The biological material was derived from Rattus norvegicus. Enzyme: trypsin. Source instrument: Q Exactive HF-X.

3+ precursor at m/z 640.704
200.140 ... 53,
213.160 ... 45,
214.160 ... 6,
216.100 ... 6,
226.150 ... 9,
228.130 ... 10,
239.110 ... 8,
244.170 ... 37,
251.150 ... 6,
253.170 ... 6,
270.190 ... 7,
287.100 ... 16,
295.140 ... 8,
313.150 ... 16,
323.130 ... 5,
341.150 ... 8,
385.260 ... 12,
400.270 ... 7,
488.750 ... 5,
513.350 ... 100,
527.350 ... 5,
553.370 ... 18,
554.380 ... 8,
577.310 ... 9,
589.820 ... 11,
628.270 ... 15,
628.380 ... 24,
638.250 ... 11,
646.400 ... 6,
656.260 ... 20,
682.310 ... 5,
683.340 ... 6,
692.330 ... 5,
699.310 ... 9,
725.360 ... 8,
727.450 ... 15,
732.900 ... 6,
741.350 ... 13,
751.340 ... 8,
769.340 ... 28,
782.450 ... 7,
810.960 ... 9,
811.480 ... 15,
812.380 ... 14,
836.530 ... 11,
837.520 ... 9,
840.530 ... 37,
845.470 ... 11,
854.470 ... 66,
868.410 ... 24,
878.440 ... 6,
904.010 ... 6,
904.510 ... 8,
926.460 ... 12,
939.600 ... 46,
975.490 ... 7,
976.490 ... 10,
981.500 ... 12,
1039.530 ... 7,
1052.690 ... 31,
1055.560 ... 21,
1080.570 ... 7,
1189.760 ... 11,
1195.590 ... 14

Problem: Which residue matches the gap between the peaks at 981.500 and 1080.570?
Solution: Peak-to-peak difference 99.070; matches valine (V), residue mass 99.068.

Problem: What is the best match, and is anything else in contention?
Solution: LVSGGTDTHLVLVDLRPK
Estimated confidence: 0.99
Other candidates: none close

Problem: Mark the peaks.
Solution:
y4	513.35
y16 2+	854.47
y8	939.60
b2	213.16
y2	244.17
y7	840.53
y9	1052.69
y5	628.38
b9	868.41
y6	727.45
b10	981.50
y16-H2O 2+	845.47
y10	1189.76
y15 2+	810.96
y17 2+ isotope	904.51
y14 2+	782.45
b11	1080.57
y3	400.27
internal-HL	251.15
internal-GGT	216.10
y17 2+	904.01

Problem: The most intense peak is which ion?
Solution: It is y4 at m/z 513.350: the last 4 residues (LRPK), charge 1+.

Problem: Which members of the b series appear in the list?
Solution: b2, b9, b10 and b11.

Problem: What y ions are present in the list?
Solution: y2, y3, y4, y5, y6, y7, y8, y9, y10, y14, y15, y16 and y17.